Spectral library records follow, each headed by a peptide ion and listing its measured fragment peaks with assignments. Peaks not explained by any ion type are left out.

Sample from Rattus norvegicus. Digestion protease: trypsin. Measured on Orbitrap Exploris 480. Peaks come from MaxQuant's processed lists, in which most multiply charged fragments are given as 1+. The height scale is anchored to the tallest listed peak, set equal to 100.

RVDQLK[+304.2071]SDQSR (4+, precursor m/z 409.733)
499.261 100 (b(4))
305.214 60 (cleaved tag)
371.202 57 (b(3))
592.267 50 (y(5))
1024.567 23 (y(6))
390.208 22 (y(3))
175.118 17 (y(1))
505.236 11 (y(4))
373.182 10 (y(3)-NH3)
158.092 9 (y(1)-NH3)
262.150 6 (y(2))
471.266 6 (a(4))
481.249 6 (b(4)-H2O)
157.108 5 (y(1)-H2O)
482.234 5 (b(4)-NH3)
256.176 4 (b(2))
Assignment confidence: 0.99